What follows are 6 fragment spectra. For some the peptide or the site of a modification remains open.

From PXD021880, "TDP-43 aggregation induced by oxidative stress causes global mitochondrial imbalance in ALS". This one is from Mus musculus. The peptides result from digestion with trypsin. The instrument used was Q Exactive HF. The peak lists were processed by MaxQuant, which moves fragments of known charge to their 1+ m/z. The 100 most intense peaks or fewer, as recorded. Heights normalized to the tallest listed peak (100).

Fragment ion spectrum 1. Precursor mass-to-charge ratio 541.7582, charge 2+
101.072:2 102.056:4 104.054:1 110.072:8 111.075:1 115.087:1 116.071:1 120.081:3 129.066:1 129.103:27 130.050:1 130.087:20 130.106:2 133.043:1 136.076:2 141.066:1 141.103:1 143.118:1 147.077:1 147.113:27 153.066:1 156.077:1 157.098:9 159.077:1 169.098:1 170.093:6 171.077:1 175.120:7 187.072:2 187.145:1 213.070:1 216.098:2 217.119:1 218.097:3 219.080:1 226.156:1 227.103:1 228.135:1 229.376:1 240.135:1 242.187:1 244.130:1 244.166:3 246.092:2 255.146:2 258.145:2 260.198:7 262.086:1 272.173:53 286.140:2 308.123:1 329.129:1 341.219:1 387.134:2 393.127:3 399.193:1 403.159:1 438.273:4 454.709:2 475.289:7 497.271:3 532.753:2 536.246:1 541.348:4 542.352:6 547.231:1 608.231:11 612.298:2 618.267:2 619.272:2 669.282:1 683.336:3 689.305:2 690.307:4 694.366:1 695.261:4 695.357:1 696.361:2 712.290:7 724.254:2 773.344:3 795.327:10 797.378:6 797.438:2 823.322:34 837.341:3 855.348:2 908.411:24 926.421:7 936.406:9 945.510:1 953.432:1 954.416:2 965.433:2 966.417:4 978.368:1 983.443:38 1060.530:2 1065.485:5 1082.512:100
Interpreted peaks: y1 at 147.113, y2 at 260.198, y4 at 475.289, y5 at 612.298, y6 at 683.336, y7 at 797.378, y7++ at 399.193, y8 at 926.421, y9 at 983.443, b2 at 157.098, b3 at 286.140, b6 at 608.231, b7 at 695.261, b8 at 823.322, b9 at 936.406, y1-NH3 at 130.087, y2-H2O at 242.187, y8-H2O at 908.411, y8-H2O++ at 454.709, y9-H2O at 965.433, y9-NH3 at 966.417, a2 at 129.103, a3 at 258.145, a8 at 795.327, precursor-H2O++ at 532.753, precursor at 1082.512, internal GE-CO at 159.077, internal GE at 187.072, internal SQ at 216.098, imm(Q) at 101.072, imm(E) at 102.056, a2 isotope at 130.106
Possible identities:
1. VGENADSQIK, carrying a sodium ion in place of a proton (+21.982 Da) at an undetermined site (0.90)

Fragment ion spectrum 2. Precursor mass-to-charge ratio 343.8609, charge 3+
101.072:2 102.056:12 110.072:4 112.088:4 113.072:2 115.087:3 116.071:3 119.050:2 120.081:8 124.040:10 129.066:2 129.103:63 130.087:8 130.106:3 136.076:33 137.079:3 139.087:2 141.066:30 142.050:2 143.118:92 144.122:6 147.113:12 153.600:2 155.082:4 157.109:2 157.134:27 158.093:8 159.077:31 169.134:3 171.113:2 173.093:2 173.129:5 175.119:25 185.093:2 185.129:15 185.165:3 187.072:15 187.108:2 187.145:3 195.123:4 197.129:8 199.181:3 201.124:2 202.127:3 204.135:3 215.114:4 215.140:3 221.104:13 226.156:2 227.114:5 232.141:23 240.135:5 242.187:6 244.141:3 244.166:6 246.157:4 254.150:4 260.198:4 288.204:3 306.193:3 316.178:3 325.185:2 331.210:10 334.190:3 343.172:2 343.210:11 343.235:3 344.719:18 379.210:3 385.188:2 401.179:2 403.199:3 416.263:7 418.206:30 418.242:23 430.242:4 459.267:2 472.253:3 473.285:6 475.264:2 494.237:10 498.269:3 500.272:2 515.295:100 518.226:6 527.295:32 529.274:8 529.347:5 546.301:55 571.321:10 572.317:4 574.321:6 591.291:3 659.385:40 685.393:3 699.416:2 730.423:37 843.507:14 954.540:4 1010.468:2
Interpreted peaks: y1 at 175.119, y2 at 246.157, y3 at 418.206, y4 at 546.301, y5 at 659.385, y6 at 730.423, y7 at 843.507, b2 at 187.072, y1-H2O at 157.109, y1-NH3 at 158.093, y3-NH3 at 401.179, y4-NH3 at 529.274, y8-H2O at 954.540, a2 at 159.077, imm(E) at 102.056, imm(R-NH3) at 112.088
Possible identities:
1. GELALKD[Carbamidomethyl]AR (0.75)

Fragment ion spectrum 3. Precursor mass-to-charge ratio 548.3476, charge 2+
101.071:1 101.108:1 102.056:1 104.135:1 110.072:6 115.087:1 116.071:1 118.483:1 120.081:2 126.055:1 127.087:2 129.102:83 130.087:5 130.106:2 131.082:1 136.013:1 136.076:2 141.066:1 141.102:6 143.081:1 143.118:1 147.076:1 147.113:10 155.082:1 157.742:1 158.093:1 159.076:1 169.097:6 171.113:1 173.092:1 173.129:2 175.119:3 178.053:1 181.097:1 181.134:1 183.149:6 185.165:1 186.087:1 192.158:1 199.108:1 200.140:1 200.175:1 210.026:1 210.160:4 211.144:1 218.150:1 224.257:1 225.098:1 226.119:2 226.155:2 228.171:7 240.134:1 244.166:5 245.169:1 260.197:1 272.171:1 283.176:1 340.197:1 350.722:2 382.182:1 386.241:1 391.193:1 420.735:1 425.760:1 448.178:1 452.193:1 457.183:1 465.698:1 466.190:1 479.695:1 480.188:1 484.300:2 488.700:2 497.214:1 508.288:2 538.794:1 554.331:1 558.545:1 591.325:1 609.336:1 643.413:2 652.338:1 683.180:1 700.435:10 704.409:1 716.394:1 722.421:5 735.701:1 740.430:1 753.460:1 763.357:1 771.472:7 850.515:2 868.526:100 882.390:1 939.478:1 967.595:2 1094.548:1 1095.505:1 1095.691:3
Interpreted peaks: y1 at 147.113, y2 at 260.197, y5 at 643.413, y6 at 700.435, y6++ at 350.722, y7 at 771.472, y7++ at 386.241, y8 at 868.526, y9 at 967.595, y9++ at 484.300, b2 at 228.171, y1-H2O at 129.102, y1-NH3 at 130.087, y7-H2O at 753.460, y8-H2O at 850.515, y8-H2O++ at 425.760, b2-H2O at 210.160, b2-NH3 at 211.144, a1 at 101.108, a2 at 200.175, precursor at 1095.691, internal GP-CO at 127.087, internal PA-CO at 141.102, internal GP at 155.082, internal PA at 169.097, internal PAG at 226.119, internal PK[Carbamidomethyl] at 283.176, internal GPK[Carbamidomethyl] at 340.197, internal PAGPK[Carbamidomethyl] at 508.288, internal PAGPK[Carbamidomethyl]T at 609.336, y1-H2O isotope at 130.106
Possible identities:
1. KVPAGPK[Carbamidomethyl]TLK (0.70)

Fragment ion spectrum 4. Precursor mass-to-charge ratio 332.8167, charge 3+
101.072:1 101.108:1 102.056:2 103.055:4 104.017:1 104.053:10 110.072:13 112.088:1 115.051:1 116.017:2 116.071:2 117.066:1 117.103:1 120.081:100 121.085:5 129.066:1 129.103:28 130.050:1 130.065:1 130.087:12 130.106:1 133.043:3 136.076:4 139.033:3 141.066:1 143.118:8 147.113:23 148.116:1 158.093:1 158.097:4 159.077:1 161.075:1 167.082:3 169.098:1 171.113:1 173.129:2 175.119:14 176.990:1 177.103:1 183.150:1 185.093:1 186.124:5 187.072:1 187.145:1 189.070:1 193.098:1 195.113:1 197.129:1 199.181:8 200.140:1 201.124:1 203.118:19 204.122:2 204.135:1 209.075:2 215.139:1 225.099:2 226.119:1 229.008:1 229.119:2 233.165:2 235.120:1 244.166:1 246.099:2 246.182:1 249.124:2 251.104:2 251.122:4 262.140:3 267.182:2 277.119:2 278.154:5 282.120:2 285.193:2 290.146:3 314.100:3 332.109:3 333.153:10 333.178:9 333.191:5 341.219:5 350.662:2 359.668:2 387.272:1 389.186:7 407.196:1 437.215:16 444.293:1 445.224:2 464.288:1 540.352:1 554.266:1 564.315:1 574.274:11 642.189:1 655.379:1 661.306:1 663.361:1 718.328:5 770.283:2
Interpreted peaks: y1 at 175.119, y2 at 290.146, y3 at 437.215, y4 at 574.274, y5 at 661.306, y6 at 718.328, y6++ at 359.668, y1-NH3 at 158.093, y6-H2O++ at 350.662, a2 at 251.122, internal MG-CO at 161.075, internal MG at 189.070, internal SH at 225.099, internal GSH at 282.120, imm(M) at 104.053, imm(H) at 110.072, imm(R-NH3) at 112.088, imm(F) at 120.081, imm(F) isotope at 121.085
Possible identities:
1. FMGSHFDR (0.99)
Error: -0.1 ppm | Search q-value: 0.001 | Organism: Mus musculus

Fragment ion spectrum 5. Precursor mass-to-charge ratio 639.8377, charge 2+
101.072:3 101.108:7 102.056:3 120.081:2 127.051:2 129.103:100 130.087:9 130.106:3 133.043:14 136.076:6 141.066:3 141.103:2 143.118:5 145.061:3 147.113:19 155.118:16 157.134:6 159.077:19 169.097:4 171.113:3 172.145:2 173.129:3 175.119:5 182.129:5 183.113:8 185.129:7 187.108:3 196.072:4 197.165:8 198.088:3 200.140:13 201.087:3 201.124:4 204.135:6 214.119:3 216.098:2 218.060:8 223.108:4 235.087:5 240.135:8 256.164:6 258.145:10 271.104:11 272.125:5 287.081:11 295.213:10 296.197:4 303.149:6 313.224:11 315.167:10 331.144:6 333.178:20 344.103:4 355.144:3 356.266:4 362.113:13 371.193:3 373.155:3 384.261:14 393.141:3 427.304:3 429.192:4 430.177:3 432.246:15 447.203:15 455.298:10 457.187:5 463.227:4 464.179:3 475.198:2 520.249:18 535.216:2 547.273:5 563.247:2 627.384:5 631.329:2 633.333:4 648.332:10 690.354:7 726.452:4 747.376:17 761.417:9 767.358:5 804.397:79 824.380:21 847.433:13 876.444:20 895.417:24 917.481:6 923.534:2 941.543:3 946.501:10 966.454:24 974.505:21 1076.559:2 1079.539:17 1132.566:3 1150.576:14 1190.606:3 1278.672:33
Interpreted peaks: y1 at 147.113, y2 at 333.178, y3 at 432.246, y4 at 547.273, y6 at 767.358, y7 at 824.380, y8 at 895.417, y9 at 966.454, y10 at 1079.539, y11 at 1150.576, b2 at 200.140, b3 at 313.224, b4 at 384.261, b5 at 455.298, b9 at 847.433, b10 at 946.501, b11 at 1132.566, y1-H2O at 129.103, y1-NH3 at 130.087, y2-H2O at 315.167, b2-H2O at 182.129, b2-NH3 at 183.113, b3-H2O at 295.213, b3-NH3 at 296.197, a1 at 101.108, a2 at 172.145, a4 at 356.266, a5 at 427.304, precursor-NH3++ at 631.329, precursor at 1278.672, internal ALA at 256.164, internal GGYD at 393.141, imm(Y) at 136.076, y1-H2O isotope at 130.106
Possible identities:
1. KALAAGGYDVE[Carbamidomethyl]K (0.75)

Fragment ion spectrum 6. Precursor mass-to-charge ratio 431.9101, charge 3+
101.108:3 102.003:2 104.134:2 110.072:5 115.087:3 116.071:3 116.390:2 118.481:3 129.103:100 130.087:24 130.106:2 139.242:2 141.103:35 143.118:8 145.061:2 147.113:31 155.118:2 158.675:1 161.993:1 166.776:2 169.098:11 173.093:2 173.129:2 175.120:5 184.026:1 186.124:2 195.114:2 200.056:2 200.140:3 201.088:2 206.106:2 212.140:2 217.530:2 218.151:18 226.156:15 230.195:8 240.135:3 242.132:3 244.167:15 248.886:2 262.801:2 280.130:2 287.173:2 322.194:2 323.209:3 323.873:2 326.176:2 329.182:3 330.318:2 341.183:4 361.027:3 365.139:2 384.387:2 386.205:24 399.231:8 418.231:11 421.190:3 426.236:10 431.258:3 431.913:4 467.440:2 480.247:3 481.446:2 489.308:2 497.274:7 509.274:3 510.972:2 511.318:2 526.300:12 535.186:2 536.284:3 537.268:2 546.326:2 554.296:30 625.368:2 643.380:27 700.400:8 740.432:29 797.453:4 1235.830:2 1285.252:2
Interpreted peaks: y1 at 147.113, y2 at 218.151, y4 at 418.231, y5 at 546.326, y6 at 643.380, y6++ at 322.194, y7 at 740.432, b3 at 386.205, b4++ at 242.132, b5 at 554.296, b6++ at 326.176, y1-H2O at 129.103, y1-NH3 at 130.087, y2-H2O at 200.140, y3-H2O at 329.182, y6-H2O at 625.368, b5-H2O at 536.284, b5-NH3 at 537.268, a2 at 287.173, a5 at 526.300, precursor-NH3+++ at 426.236, precursor+++ at 431.913, internal APA at 240.135, internal PPK at 323.209, internal PKAEA at 497.274, imm(K) at 101.108, y1-H2O isotope at 130.106
Possible identities:
1. K[Carbamidomethyl]EAPAPPKAEAK (0.70)